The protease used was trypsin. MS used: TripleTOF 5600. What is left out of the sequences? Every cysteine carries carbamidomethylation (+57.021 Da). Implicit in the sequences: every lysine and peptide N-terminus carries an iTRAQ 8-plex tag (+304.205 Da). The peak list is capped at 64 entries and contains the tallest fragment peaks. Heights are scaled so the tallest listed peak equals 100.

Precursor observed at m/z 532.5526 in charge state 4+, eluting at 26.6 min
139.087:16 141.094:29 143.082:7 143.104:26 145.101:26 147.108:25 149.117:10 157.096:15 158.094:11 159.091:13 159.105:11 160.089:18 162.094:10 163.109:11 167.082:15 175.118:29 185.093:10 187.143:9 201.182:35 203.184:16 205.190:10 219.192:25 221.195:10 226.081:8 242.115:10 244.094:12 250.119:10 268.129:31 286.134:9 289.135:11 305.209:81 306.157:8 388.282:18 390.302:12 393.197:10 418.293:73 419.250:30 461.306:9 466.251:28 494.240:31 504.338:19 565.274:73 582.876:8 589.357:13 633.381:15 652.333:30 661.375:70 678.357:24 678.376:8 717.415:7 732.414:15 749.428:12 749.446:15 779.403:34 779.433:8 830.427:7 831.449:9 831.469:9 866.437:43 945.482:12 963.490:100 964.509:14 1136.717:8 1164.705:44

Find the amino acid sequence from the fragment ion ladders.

From precursor m/z 532.5526 and charge 4+, the neutral mass comes to 2126.181 Da.

The y ions, taken from the C-terminus, build up from water plus a proton (19.018):
y1 175.118: +156.100 = R
y2 306.157: +131.039 = M
y4 494.240: +188.083 = a gap that could be S + T
y5 565.274: +71.034 = A
y6 678.357: +113.083 = L/I
y7 779.403: +101.046 = T
y8 866.437: +87.034 = S
y9 963.490: +97.053 = P
What is left from the last y ion to MH+: 1163.70 = a gap (residues unknown)

From the N-terminus, the b series, with one proton (1.007) as its origin:
b1 418.293: +417.286 = L/I with the terminal +304.21
b3 661.375: +243.082 = a gap that could be D + Q, or E + N, or G + W
b4 732.414: +71.039 = A
b5 1164.705: +432.291 = K(+304.21)

The steps fix L<243.082>AKPSTLA<188.083>MR, where a mass stands for residues that they leave open. Read L as L or I.

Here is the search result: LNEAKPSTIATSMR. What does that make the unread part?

NE weighs 243.086, for the gap of 243.082.
TS weighs 188.080, for the gap of 188.083.
Total: 2126.198 Da calculated, 2126.181 Da from the precursor.

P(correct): 0.99
Fragment annotation: 175.12 -> y1; 306.16 -> y2; 494.24 -> y4; 565.27 -> y5; 678.36 -> y6; 779.40 -> y7; 866.44 -> y8; 963.49 -> y9; 418.29 -> b1; 661.38 -> b3; 732.41 -> b4; 1164.71 -> b5; 158.09 -> y1-NH3; 289.14 -> y2-NH3; 945.48 -> y9-H2O; 390.30 -> a1; 504.34 -> a2; 633.38 -> a3; 1136.72 -> a5; 157.10 -> int(PS-CO); 167.08 -> int(PS-H2O); 185.09 -> int(PS); 226.08 -> int(NE-H2O); 244.09 -> int(NE); 305.21 -> intact tag